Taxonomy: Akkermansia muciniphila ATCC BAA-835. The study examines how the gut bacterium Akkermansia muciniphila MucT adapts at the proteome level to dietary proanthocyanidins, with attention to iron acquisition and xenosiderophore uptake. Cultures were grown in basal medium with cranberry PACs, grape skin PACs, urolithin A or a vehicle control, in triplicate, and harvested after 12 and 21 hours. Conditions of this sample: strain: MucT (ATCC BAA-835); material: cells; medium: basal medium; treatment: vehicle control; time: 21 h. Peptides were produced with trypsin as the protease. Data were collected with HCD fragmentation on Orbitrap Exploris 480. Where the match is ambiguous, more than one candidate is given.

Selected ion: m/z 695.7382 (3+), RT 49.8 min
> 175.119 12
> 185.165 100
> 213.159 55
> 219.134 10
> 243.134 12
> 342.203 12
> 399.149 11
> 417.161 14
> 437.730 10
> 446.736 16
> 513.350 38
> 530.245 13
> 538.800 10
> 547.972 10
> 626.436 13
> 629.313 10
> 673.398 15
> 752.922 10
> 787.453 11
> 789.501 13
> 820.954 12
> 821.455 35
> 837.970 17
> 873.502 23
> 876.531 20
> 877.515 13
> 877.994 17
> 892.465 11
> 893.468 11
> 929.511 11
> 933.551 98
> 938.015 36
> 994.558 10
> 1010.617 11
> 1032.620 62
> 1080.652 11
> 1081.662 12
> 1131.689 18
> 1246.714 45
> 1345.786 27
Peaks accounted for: 219.134 -> y2, 437.730 -> b8-H2O^2+, 446.736 -> b8^2+, 538.800 -> b10^2+, 820.954 -> b15^2+, 892.465 -> b8, 893.468 -> b8 isotope, 1080.652 -> y10, 1081.662 -> y10 isotope
Candidate sequences:
- AHRPTLESIAASIRHLLSI (prob. 0.90)
Calculated monoisotopic mass: 2084.1855 Da
Error: +3.5 ppm
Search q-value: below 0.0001
From protein: Transketolase central region (Amuc_0886, B2UQI4)
Location: 306-324
Taxon: Akkermansia muciniphila
Precursor neutral mass: 2084.193 Da